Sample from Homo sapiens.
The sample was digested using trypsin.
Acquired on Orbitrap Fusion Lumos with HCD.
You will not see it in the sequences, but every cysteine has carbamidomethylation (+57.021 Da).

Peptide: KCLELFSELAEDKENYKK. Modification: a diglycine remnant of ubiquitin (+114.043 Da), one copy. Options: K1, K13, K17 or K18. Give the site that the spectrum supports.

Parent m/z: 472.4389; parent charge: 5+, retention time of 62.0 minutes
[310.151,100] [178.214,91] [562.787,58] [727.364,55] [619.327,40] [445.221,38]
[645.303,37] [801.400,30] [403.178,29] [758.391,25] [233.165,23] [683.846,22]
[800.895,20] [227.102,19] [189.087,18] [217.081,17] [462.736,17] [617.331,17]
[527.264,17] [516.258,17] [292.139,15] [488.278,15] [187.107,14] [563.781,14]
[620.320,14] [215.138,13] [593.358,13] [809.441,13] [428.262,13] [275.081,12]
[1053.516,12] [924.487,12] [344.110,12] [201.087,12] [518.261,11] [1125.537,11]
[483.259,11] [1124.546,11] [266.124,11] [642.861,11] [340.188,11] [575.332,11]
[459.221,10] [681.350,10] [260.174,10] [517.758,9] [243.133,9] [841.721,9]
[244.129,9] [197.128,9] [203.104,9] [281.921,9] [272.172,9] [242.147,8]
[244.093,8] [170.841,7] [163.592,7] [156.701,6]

y9^2+ at 562.787, y10^2+ at 619.327 and y12^2+ at 727.364 can be explained by K1 but not by K13. Evidence: y9^2+ at 562.787, y10^2+ at 619.327 and y12^2+ at 727.364. Fits K1. Does not fit K17. It is K1, and not K18, that fits y9^2+ at 562.787, y10^2+ at 619.327 and y12^2+ at 727.364. The modified residue is K1: K[+114.0429]CLELFSELAEDKENYKK.

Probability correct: 0.99
Matched peaks: b2 403.178, y7^2+ 462.736, b3 516.258, y8-18^2+ 518.261, y8^2+ 527.264, y9^2+ 562.787, y10^2+ 619.327, b4 645.303, y5 681.350, y11^2+ 683.846, y12^2+ 727.364, b5 758.391, y13^2+ 800.895, y13^2+ isotope 801.400, y6 809.441, y7 924.487, y8 1053.516, y9 1124.546